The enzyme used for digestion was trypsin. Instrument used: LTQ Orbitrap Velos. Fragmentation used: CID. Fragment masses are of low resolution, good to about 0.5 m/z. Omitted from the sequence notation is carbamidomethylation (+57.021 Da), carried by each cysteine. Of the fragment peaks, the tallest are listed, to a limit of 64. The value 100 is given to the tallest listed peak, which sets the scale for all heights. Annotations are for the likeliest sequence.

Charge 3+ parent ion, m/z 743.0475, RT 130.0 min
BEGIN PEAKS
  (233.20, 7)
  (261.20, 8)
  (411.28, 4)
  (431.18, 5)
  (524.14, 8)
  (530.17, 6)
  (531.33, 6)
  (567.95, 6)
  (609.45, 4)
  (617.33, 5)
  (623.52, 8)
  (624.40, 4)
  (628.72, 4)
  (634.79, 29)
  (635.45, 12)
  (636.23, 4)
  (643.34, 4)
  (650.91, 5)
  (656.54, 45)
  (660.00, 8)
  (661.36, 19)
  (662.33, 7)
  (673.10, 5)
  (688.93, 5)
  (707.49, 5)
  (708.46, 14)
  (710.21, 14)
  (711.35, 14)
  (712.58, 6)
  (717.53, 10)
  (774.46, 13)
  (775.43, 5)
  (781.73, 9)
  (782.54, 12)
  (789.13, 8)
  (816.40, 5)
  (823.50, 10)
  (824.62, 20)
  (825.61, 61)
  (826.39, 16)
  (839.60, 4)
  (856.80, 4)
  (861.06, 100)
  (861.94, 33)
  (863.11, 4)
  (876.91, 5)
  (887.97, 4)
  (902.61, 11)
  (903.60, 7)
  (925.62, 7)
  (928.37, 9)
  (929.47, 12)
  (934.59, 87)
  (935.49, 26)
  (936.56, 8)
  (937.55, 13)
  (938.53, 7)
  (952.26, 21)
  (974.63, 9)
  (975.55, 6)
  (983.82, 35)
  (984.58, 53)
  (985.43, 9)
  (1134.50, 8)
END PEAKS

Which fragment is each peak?
411.28 y3+, 524.14 y4+, 661.36 y5+, 774.46 y6+, 974.63 y8+, 1134.50 y9+, 567.95 y9++, 660.00 y11++, 717.53 y12++, 781.73 y13++, 825.61 y14++, 861.06 y15++, 934.59 y16++, 623.52 y16+++, 983.82 y17++, 656.54 y17+++, 261.20 b2+, 643.34 y5-H2O+, 708.46 y12-H2O++, 233.20 a2+, 662.33 y5+ iso1, 775.43 y6+ iso1, 975.55 y8+ iso1

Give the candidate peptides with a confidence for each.
FLVM[+15.9949]ASEDALCTVLHLTER[+6.0201]
P(correct): 0.99